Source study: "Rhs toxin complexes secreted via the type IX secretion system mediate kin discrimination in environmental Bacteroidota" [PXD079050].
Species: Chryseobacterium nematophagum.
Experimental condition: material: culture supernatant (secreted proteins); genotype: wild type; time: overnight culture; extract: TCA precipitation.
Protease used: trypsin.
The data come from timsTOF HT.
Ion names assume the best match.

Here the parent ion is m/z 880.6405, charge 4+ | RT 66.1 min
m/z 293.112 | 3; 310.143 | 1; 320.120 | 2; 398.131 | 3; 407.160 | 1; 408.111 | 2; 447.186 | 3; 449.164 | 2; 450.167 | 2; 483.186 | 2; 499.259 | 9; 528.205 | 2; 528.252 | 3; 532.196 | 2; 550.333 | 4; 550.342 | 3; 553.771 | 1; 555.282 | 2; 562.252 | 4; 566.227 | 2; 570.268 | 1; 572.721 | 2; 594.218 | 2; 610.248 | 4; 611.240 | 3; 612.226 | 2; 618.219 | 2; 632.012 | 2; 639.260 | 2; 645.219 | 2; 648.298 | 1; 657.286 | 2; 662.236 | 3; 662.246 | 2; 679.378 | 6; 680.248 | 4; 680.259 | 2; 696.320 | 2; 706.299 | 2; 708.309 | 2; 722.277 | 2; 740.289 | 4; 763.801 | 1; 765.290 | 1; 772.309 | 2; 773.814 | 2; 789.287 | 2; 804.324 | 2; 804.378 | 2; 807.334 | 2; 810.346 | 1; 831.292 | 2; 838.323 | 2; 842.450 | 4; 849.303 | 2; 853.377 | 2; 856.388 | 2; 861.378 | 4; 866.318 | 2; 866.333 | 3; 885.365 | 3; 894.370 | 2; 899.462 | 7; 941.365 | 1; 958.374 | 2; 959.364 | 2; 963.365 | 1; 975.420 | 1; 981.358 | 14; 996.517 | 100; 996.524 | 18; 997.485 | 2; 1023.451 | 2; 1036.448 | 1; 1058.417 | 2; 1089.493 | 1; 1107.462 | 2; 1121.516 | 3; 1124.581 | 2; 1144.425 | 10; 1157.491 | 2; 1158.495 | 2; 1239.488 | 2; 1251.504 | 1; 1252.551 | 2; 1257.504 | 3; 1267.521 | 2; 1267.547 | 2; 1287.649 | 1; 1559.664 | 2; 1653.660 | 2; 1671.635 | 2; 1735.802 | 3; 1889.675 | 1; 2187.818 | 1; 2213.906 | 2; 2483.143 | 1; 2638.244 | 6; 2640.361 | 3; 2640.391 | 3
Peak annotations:
| m/z | ion |
|---|---|
| 550.33 | y_4 |
| 679.38 | y_5 |
| 842.45 | y_6 |
| 899.46 | y_7 |
| 996.52 | y_8 |
| 1124.58 | y_9 |
| 1287.65 | y_10 |
| 1735.80 | y_14 |
| 680.25 | b_6 |
| 866.33 | b_7 |
| 981.36 | b_8 |
| 1144.43 | b_9 |
| 1257.50 | b_10 |
| 1671.64 | b_14 |
| 662.25 | b_6-H2O |
| 849.30 | b_7-NH3 |
| 963.37 | b_8-H2O |
| 1239.49 | b_10-H2O |
| 1653.66 | b_14-H2O |
| 293.11 | int. YE |
| 407.16 | int. DYQ |
| 447.19 | int. PGYE |
| 449.16 | int. EGFD |
| 483.19 | int. GFDY |
| 610.25 | int. PGYEY |
Proposed sequence: ESFSNDWDYIDNGQIEGFDYQPGYEYVLR [confident, 99%]
Modified residues: none | Molecular formula: C160H215N37O54 | Explained intensity: 52% | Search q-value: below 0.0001 | Source protein: DUF4377 domain-containing protein (D1632_13640, A0A3M7LC77) | Position in protein: 14-42 | Taxon: Chryseobacterium nematophagum | Precursor neutral mass: 3518.533 Da